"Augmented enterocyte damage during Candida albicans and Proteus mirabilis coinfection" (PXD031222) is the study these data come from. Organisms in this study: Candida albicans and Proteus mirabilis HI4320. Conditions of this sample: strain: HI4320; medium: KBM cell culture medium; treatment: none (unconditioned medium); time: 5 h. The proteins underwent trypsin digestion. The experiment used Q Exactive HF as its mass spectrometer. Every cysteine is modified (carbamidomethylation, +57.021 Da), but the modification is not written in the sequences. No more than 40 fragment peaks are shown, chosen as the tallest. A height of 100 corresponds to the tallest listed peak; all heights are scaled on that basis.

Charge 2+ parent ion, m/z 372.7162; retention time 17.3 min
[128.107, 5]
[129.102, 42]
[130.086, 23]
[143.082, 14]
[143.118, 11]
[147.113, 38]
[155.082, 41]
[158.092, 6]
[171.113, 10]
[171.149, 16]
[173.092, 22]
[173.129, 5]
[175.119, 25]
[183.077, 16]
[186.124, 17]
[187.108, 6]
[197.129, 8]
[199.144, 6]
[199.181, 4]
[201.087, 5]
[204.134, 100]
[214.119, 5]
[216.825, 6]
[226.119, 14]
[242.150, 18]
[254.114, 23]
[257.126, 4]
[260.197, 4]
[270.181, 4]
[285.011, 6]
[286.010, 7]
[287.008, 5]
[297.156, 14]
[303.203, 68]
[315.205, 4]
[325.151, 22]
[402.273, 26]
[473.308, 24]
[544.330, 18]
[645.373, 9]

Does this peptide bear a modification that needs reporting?
No, none to report.

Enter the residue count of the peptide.
Number of residues: 8.

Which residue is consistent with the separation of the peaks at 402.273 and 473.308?
The peaks are 71.035 apart, matching alanine (A) with residue mass 71.037.

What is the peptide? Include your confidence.
1. EAAAVVGK: near certain

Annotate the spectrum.
y_2 = 204.134, y_3 = 303.203, y_1-H2O = 129.102, y_1 = 147.113, y_4 = 402.273, y_5 = 473.308, y_1-NH3 = 130.086, b_3-H2O = 254.114, a_2 = 173.092, b_4-H2O = 325.151, int AAV = 242.150, y_2-H2O = 186.124, int VV-CO = 171.149, b_2-H2O = 183.077, int AA = 143.082, int AV-CO = 143.118, int AV = 171.113, y_2-NH3 = 187.108, int VV = 199.144, b_2 = 201.087, int AAA = 214.119, int AVV = 270.181

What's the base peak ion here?
m/z 204.134 is assigned as y_2, that is, the last 2 residues (GK), charge 1+.